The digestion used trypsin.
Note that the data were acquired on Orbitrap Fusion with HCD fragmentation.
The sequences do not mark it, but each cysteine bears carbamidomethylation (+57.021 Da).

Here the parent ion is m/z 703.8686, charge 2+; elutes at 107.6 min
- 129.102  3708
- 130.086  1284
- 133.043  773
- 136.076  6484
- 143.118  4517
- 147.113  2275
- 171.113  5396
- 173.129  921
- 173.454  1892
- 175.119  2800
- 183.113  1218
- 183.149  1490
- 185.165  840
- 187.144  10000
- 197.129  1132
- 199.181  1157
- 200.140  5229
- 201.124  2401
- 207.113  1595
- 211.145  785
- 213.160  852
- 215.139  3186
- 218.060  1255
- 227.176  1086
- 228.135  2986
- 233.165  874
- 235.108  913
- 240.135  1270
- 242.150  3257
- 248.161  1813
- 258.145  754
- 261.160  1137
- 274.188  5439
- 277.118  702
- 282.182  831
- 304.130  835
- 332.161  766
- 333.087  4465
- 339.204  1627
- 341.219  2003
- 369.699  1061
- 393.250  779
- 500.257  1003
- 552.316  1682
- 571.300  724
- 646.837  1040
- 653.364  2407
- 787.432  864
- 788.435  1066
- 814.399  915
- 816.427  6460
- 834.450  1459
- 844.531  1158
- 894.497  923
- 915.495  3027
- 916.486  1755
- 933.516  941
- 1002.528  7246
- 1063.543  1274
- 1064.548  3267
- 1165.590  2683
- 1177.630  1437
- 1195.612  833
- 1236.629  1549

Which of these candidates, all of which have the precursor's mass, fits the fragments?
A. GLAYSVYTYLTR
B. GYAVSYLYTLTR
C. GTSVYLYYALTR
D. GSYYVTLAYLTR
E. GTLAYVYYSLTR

A, peptide GLAYSVYTYLTR.

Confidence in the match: 99%
Labelled peaks: 136.08 (Y immonium), 143.12 (a2), 171.11 (b2), 175.12 (y1), 242.15 (b3), 552.32 (y4), 653.36 (y5), 816.43 (y6), 915.50 (y7), 1002.53 (y8), 1165.59 (y9), 1236.63 (y10)